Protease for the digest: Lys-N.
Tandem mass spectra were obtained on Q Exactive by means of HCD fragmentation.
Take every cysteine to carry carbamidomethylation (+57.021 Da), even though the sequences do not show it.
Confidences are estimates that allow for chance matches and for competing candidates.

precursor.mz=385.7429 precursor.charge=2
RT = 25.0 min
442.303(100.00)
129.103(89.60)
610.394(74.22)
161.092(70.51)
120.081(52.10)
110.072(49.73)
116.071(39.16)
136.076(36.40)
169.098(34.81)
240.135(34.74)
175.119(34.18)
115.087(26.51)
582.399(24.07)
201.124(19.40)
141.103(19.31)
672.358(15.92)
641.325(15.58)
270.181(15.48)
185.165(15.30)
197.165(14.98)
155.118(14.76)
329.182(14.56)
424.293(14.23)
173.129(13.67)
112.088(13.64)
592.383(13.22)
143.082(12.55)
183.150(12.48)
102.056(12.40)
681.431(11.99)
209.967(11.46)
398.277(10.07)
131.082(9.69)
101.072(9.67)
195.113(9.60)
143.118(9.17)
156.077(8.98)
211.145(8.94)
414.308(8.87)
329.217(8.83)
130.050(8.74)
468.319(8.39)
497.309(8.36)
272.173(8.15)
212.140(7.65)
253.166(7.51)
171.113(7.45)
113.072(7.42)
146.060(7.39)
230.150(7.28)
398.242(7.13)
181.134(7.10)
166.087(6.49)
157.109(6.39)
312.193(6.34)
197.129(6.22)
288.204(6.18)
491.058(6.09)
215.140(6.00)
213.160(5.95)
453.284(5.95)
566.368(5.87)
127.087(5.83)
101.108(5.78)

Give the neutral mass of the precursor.
Applying (m/z − 1.00728) × 2 yields 769.471 Da.

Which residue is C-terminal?
It is alanine (A).

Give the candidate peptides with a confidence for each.
KTVLPAAA
Conf.: 0.99
Next best: nothing close

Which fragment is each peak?
442.303 (b4) | 610.394 (b6) | 161.092 (y2) | 240.135 (int PAA) | 582.399 (a6) | 270.181 (b5^2) | 329.182 (y4) | 424.293 (b4-18) | 592.383 (b6-18) | 143.082 (y2-18) | 681.431 (b7) | 414.308 (a4) | 329.217 (b3) | 212.140 (b2-18) | 230.150 (b2) | 312.193 (b3-17) | 101.108 (a1)

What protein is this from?
Uncharacterized protein (BOX15_Mlig008774g1, A0A267G2B0), residues 257 to 264.

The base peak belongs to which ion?
The annotation at m/z 442.303 is b4, which stands for the first 4 residues (KTVL), charge 1+.

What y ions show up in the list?
y2 and y4.